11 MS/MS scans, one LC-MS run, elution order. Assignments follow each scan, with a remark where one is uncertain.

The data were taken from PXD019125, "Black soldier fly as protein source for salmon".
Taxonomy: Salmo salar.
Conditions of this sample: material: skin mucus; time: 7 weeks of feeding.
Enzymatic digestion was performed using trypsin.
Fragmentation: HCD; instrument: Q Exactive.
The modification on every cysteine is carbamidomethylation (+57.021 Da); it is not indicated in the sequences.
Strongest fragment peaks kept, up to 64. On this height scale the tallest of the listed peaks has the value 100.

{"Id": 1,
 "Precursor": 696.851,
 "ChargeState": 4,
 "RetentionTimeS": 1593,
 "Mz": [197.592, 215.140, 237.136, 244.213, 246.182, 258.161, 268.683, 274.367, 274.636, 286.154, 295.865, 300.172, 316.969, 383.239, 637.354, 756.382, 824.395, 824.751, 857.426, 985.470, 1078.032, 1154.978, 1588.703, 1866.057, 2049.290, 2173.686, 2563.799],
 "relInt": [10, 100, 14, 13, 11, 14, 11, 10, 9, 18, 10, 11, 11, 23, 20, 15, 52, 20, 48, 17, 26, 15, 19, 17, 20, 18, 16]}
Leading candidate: TIVWEGKDENEVGRCQETGVIHVK with an M+1 precursor (confidence 60%)
Peaks accounted for: b2 at 215.140, y2 at 246.182, y3 at 383.239, y17++ at 985.470, y19++ at 1078.032

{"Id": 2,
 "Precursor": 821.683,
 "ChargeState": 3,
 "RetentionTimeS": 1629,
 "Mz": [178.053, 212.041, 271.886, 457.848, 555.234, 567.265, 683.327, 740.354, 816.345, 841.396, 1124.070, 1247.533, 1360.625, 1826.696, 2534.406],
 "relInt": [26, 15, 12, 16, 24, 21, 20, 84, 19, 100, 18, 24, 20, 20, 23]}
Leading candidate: CPTCDHSLMLDYQTGKYCGR with an M+1 precursor (confidence 90%)
Bond coverage: 6 of 19
Peaks accounted for: y4 at 555.234, y5 at 683.327, y6 at 740.354, y7 at 841.396, y10 at 1247.533, y11 at 1360.625

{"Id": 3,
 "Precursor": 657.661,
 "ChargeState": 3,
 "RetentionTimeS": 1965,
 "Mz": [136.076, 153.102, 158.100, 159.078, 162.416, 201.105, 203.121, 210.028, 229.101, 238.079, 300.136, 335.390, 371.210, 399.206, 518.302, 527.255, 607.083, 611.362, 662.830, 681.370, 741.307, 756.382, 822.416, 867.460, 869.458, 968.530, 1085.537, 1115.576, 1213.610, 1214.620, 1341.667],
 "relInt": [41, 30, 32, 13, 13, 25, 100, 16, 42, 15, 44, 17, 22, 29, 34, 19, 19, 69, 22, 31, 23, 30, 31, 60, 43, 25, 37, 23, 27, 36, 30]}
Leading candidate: MVPMAVQQSMSVYSQRK with an M+1 precursor (confidence 90%)
Bond coverage: 7 of 16
Peaks accounted for: Imm-Y at 136.076, int PM-CO at 201.105, a2 at 203.121, int PM at 229.101, int PMA at 300.136, int VPMA at 399.206, y4 at 518.302, y11-NH3++ at 662.830, y5 at 681.370, y13++ at 756.382, y7 at 867.460, y9 at 1085.537, y10 at 1213.610, y10 isotope at 1214.620, y11 at 1341.667

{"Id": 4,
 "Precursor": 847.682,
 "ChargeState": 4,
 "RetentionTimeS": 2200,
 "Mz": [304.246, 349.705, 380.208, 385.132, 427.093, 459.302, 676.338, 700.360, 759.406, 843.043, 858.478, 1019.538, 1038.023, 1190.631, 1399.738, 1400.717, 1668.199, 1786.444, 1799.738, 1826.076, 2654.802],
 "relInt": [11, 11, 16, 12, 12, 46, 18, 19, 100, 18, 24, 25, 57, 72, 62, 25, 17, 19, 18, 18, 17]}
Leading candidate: KVFTLDSLDYEPEAGAIHPGGSTAAVGGADGKVR with an M+2 precursor (confidence 60%)
Peaks accounted for: y8++ at 380.208, y4 at 459.302, y16++ at 700.360, y8 at 759.406, y9 at 858.478, b9 at 1019.538, y23++ at 1038.023, y16 at 1399.738

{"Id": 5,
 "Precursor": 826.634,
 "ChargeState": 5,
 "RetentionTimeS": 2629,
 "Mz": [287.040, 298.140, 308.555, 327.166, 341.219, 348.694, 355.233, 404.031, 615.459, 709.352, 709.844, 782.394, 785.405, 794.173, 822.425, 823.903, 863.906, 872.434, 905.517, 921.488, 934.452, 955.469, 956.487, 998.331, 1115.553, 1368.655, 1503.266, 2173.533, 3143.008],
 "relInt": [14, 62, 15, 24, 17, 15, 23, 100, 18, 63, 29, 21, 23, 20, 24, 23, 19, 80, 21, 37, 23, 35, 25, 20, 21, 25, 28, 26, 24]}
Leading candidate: LQIVEEGGEPEAIINALGPKPNIPAGTPDDETVERSNKK with an M+3 precursor (confidence 55%)
Peaks accounted for: int PEA at 298.140, int PAGT at 327.166, int QIV at 341.219, b3 at 355.233, y12++ at 709.352, prec-H2O^5 at 822.425, y15++ at 823.903, y16-NH3++ at 863.906, y16++ at 872.434, b9 at 955.469

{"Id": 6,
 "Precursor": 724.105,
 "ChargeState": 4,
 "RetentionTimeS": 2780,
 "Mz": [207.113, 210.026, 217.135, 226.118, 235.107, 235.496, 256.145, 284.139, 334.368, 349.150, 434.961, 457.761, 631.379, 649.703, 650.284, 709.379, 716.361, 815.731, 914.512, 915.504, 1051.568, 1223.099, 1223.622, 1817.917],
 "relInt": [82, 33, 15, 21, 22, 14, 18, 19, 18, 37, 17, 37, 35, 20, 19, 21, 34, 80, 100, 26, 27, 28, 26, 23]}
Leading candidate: YANVTTETDFDRLAQDHPWLLTER with an M+2 precursor (confidence 60%)
Peaks accounted for: a2 at 207.113, b2 at 235.107, int PW-CO at 256.145, int PW at 284.139, b3 at 349.150, y7++ at 457.761, y5 at 631.379, y7 at 914.512, y8 at 1051.568

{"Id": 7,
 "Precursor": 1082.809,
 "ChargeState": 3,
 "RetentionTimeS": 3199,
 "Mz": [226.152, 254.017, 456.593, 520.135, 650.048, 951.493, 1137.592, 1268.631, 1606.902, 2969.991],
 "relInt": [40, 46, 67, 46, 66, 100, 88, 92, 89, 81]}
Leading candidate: ATCASNSGHPTTCCSAAELMSVLFFHTMR with an M+2 precursor (confidence 60%)
Peaks accounted for: y7 at 951.493, y9 at 1137.592, y10 at 1268.631

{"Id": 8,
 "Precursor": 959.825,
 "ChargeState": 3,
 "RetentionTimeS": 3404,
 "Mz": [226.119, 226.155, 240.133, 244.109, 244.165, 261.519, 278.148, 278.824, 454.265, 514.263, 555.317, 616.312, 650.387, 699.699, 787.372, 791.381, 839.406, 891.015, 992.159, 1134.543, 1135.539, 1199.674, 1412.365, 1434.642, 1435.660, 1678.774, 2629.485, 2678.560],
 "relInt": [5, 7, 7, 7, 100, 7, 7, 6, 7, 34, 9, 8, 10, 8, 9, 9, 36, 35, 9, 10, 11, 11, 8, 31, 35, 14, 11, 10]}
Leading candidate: GLSITTIKQGAEPPTFTGWFQAWDPK with an M+1 precursor (confidence 60%)
Peaks accounted for: y2-H2O at 226.155, b3-H2O at 240.133, int GW at 244.109, y2 at 244.165, b5-H2O at 454.265, b6-H2O at 555.317, y5 at 616.312, y14++ at 839.406, y9 at 1134.543, y9 isotope at 1135.539, b12 at 1199.674

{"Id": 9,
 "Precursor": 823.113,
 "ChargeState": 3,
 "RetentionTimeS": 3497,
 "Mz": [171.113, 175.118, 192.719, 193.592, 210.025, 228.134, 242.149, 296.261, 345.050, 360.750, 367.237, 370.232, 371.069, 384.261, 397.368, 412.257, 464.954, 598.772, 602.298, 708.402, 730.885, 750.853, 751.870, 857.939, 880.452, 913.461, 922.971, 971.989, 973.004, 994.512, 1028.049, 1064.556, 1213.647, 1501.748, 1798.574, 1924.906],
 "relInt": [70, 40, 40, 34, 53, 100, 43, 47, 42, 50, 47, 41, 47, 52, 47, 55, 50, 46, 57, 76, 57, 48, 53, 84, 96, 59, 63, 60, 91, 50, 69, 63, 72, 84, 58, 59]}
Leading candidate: GLGLAIVQTLCQGFKGDVYLSAR with an M+1 precursor (confidence 90%)
Bond coverage: 7 of 22
Peaks accounted for: b2 at 171.113, y1 at 175.118, b3 at 228.134, int GLA at 242.149, a5 at 384.261, b5 at 412.257, y6 at 708.402, y15++ at 857.939, y8 at 880.452, y16-NH3++ at 913.461, y18++ at 1028.049

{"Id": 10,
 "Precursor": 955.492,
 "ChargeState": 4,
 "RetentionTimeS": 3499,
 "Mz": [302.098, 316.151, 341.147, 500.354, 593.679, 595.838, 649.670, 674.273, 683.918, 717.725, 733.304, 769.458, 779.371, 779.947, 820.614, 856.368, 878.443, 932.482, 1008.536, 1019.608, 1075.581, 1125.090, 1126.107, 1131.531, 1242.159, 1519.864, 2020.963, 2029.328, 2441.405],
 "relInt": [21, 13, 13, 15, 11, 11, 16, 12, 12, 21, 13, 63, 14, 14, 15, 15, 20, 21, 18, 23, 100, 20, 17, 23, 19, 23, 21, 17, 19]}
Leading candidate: QMGEDLSAIGFAIYAVPNEYKGQSNIHLGPDVLLR with an M+3 precursor (confidence 60%)
Peaks accounted for: int GED at 302.098, int DLS at 316.151, int PNE at 341.147, y4 at 500.354, b6 at 674.273, y7 at 769.458, y9 at 1019.608, y19++ at 1075.581, y20++ at 1125.090, b11-H2O at 1131.531, y22++ at 1242.159

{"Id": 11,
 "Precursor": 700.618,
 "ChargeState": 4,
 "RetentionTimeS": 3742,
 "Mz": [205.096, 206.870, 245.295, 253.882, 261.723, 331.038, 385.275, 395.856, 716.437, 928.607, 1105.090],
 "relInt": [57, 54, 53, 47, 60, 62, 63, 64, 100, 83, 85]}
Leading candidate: FGVLFNDDRCANIFEALVGTLRAAK with an M+2 precursor (confidence 60%)
Peaks accounted for: b2 at 205.096, y7 at 716.437, y9 at 928.607